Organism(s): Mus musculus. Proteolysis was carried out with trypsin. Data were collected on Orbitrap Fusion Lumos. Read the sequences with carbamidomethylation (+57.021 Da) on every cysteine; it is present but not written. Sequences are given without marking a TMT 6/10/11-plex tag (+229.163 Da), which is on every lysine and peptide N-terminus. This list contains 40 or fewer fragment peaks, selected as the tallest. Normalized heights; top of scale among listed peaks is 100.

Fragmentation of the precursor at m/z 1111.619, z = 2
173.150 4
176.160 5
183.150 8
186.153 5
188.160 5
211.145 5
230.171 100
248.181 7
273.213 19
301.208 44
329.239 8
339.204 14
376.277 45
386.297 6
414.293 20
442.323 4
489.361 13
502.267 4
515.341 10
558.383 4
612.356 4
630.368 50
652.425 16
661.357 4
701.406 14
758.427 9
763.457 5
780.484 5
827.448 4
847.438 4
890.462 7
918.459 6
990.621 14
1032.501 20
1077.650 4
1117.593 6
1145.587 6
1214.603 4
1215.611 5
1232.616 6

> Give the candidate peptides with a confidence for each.
ALTDAGCNLSPLQYIK
Confidence in the match: high
Lower-ranked matches: nothing close

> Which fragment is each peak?
376.277 → y1
489.361 → y2
652.425 → y3
780.484 → y4
990.621 → y6
1077.650 → y7
301.208 → b1
414.293 → b2
515.341 → b3
630.368 → b4
701.406 → b5
758.427 → b6
918.459 → b7
1032.501 → b8
1145.587 → b9
1232.616 → b10
763.457 → y4-NH3
612.356 → b4-H2O
1214.603 → b10-H2O
273.213 → a1
386.297 → a2
890.462 → a7
1117.593 → a9
183.150 → internal PL-CO
211.145 → internal PL
339.204 → internal PLQ
502.267 → internal PLQY
230.171 → cleaved tag
1215.611 → b10-H2O isotope

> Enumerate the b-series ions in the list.
b1, b2, b3, b4, b5, b6, b7, b8, b9 and b10.

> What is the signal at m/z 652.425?
For m/z 652.425, the assignment is y3: the last 3 residues (YIK), charge 1+.

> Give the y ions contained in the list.
y1, y2, y3, y4, y6 and y7.